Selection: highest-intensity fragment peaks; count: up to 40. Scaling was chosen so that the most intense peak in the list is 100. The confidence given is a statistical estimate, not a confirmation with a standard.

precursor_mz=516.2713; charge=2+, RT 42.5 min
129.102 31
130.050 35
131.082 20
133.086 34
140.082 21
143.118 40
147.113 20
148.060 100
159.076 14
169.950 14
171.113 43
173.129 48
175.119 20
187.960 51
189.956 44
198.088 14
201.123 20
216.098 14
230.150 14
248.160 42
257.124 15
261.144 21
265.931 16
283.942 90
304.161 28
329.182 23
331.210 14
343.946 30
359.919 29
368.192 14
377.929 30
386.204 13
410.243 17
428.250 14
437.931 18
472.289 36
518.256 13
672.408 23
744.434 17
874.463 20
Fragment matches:
148.060,y1
171.113,b2
143.118,a2
130.050,y1-H2O
329.182,b4
261.144,y2
410.243,b5-H2O
428.250,b5
386.204,internal-TGVQ
Candidate: VATGVQQSIE - high, 99%
Modified residues: none
Monoisotopic mass: 1030.5295 Da
Precursor error: -1.4 ppm
Bonds covered: 5 of 9
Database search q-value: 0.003
Observed mass: 1030.528 Da

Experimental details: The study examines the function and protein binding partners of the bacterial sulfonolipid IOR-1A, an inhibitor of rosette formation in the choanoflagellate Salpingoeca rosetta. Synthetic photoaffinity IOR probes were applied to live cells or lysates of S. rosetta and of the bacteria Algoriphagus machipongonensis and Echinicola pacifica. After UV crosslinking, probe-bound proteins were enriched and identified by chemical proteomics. The protease used was trypsin.